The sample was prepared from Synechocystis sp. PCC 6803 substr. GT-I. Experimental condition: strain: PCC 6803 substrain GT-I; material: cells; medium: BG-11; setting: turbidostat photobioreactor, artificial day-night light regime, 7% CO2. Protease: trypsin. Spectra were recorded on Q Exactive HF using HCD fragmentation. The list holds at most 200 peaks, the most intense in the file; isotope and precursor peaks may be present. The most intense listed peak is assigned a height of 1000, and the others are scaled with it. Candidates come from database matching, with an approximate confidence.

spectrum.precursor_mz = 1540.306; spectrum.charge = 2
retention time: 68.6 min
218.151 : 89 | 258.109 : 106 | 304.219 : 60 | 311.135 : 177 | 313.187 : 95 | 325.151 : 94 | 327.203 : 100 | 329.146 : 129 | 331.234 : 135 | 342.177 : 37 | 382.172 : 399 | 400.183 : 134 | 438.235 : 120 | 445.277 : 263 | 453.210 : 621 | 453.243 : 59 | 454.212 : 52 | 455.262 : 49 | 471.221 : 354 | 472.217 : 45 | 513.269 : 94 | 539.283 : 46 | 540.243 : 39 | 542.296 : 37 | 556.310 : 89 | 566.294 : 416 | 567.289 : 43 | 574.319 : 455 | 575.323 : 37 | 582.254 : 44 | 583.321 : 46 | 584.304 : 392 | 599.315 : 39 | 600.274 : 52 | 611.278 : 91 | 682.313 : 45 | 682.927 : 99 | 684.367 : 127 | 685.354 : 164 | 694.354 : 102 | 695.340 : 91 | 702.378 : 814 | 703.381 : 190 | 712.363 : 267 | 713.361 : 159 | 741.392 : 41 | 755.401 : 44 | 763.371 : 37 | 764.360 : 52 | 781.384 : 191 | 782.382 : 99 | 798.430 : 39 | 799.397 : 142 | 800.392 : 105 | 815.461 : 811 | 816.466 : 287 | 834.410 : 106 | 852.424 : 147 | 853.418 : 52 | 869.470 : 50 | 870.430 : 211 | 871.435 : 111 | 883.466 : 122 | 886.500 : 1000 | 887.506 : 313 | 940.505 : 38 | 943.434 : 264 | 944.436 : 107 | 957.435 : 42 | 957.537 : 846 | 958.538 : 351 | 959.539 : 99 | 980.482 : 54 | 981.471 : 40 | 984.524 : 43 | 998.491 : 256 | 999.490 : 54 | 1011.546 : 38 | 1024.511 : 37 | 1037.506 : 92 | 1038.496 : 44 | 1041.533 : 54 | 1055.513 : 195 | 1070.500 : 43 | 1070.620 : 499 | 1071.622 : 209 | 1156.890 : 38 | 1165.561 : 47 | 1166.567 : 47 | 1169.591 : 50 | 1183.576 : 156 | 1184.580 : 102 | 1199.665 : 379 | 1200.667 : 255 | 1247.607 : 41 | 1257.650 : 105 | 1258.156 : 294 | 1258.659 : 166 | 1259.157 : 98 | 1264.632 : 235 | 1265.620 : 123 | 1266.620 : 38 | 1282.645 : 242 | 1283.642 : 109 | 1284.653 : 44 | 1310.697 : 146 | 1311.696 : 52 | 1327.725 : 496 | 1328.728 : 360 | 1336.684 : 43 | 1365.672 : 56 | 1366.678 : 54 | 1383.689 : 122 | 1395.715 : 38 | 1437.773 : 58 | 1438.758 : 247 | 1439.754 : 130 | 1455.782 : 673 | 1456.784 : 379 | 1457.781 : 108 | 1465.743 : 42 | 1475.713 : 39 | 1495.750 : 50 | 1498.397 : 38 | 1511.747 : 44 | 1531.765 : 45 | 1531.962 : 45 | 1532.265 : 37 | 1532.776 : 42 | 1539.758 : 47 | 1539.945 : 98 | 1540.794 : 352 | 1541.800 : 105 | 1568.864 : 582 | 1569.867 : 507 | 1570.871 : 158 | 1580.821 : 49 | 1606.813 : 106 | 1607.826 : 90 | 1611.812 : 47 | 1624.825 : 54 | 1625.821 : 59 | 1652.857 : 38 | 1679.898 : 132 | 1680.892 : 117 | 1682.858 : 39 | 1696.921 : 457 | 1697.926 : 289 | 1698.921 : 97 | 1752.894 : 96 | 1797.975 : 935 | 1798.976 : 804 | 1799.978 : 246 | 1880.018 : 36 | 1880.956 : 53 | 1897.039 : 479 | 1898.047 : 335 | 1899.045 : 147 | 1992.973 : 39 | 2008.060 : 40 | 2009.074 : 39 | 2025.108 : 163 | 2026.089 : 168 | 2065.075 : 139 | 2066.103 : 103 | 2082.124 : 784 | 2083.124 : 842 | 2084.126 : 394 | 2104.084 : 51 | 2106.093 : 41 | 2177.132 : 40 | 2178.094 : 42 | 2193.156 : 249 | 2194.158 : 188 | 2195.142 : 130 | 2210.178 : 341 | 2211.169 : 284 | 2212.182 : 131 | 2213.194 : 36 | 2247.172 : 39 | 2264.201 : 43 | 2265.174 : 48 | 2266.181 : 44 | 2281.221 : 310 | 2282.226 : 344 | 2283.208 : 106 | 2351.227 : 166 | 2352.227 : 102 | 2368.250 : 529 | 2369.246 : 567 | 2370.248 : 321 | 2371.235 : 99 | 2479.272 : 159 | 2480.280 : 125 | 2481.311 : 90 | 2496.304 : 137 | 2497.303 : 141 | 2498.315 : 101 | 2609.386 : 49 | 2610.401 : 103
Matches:
#1 EQAAALQSAQGQVTQLQQELAALQENLAK (high)
PTMs: none
Bonds covered: 26 of 28
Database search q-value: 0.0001
Source protein: DNA ligase (lig, P73196)
Organism: Synechocystis sp.
Measured neutral mass: 3078.597 Da
Marked peaks:
* 218.151 = y2
* 258.109 = b2
* 311.135 = b3-18
* 313.187 = internal ALQ
* 327.203 = internal AAAL
* 329.146 = b3
* 331.234 = y3
* 342.177 = internal QAAA
* 382.172 = b4-18
* 400.183 = b4
* 445.277 = y4
* 453.210 = b5-18
* 454.212 = b5-18 13C
* 471.221 = b5
* 556.310 = y5-18
* 566.294 = b6-18
* 574.319 = y5
* 575.323 = y5 13C
* 584.304 = b6
* 684.367 = y6-18
* 685.354 = y6-17
* 694.354 = b7-18
* 695.340 = b7-17
* 702.378 = y6
* 703.381 = y6 13C
* 712.363 = b7
* 713.361 = b7 13C
* 781.384 = b8-18
* 782.382 = b8-18 13C
* 798.430 = y7-17
* 799.397 = b8
* 815.461 = y7
* 816.466 = y7 13C
* 852.424 = b9-18
* 869.470 = y8-17
* 870.430 = b9
* 871.435 = b9 13C
* 886.500 = y8
* 887.506 = y8 13C
* 940.505 = y9-17
* 957.537 = y9
* 958.538 = y9 13C
* 959.539 = y9 13C2
* 980.482 = b10-18
* 981.471 = b10-17
* 998.491 = b10
* 999.490 = b10 13C
* 1037.506 = b11-18
* 1055.513 = b11
* 1070.620 = y10
* 1071.622 = y10 13C
* 1165.561 = b12-18
* 1166.567 = b12-18 13C
* 1183.576 = b12
* 1184.580 = b12 13C
* 1199.665 = y11
* 1200.667 = y11 13C
* 1264.632 = b13-18
* 1265.620 = b13-17
* 1266.620 = b13-17 13C
* 1282.645 = b13
* 1283.642 = b13 13C
* 1284.653 = b13 13C2
* 1310.697 = y12-17
* 1311.696 = y12-17 13C
* 1327.725 = y12
* 1328.728 = y12 13C
* 1365.672 = b14-18
* 1366.678 = b14-18 13C
* 1383.689 = b14
* 1437.773 = y13-18
* 1438.758 = y13-17
* 1439.754 = y13-17 13C
* 1455.782 = y13
* 1456.784 = y13 13C
* 1457.781 = y13 13C2
* 1511.747 = b15
* 1568.864 = y14
* 1569.867 = y14 13C
* 1570.871 = y14 13C2
* 1606.813 = b16-18
* 1607.826 = b16-18 13C
* 1624.825 = b16
* 1625.821 = b16 13C
* 1679.898 = y15-17
* 1680.892 = y15-17 13C
* 1696.921 = y15
* 1697.926 = y15 13C
* 1698.921 = y15 13C2
* 1752.894 = b17
* 1797.975 = y16
* 1798.976 = y16 13C
* 1799.978 = y16 13C2
* 1880.018 = y17-17
* 1880.956 = b18
* 1897.039 = y17
* 1898.047 = y17 13C
* 1899.045 = y17 13C2
* 1992.973 = b19-17
* 2008.060 = y18-17
* 2009.074 = y18-17 13C
* 2025.108 = y18
* 2082.124 = y19
* 2083.124 = y19 13C
* 2084.126 = y19 13C2
* 2193.156 = y20-17
* 2194.158 = y20-17 13C
* 2210.178 = y20
* 2211.169 = y20 13C
* 2212.182 = y20 13C2
* 2213.194 = y20 13C3
* 2264.201 = y21-17
* 2281.221 = y21
* 2282.226 = y21 13C
* 2351.227 = y22-17
* 2352.227 = y22-17 13C
* 2368.250 = y22
* 2369.246 = y22 13C
* 2370.248 = y22 13C2
* 2371.235 = y22 13C3
* 2479.272 = y23-17
* 2480.280 = y23-17 13C
* 2496.304 = y23
* 2497.303 = y23 13C
* 2498.315 = y23 13C2
* 2609.386 = y24
* 2610.401 = y24 13C